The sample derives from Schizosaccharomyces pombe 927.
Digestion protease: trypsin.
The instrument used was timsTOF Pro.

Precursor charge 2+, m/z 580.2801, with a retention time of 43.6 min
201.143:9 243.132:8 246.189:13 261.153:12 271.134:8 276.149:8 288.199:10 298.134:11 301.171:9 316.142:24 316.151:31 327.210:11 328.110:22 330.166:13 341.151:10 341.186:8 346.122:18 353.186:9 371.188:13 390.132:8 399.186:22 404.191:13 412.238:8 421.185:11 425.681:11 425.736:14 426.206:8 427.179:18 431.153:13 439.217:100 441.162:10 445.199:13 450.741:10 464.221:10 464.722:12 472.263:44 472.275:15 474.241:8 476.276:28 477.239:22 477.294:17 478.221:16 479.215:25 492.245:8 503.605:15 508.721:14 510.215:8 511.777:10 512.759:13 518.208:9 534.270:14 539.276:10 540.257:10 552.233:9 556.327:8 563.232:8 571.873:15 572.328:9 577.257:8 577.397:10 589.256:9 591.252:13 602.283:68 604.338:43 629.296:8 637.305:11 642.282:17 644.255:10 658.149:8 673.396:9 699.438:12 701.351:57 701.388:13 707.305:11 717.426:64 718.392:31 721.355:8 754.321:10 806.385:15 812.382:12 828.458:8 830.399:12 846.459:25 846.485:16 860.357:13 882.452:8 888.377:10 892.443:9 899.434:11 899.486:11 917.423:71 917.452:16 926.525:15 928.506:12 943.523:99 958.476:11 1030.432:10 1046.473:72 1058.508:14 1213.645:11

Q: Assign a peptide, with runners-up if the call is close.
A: LESEVYYEK (confidence 99%)

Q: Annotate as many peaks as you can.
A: 243.132 [b2]; 316.151 [internal-SEV]; 330.166 [b3]; 426.206 [internal-VYY]; 439.217 [y3]; 479.215 [internal-SEVY]; 540.257 [b5-18]; 602.283 [y4]; 701.351 [y5]; 721.355 [b6]; 812.382 [y6-18]; 830.399 [y6]; 917.423 [y7]; 1046.473 [y8]

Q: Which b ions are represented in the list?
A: b2, b3 and b6.

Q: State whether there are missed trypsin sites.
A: No.

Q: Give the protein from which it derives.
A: Bouquet formation protein 4 (bqt4, O60158), residues 401 to 409.

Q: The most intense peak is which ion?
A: m/z 439.217 is labelled y3, which refers to the last 3 residues (YEK), charge 1+.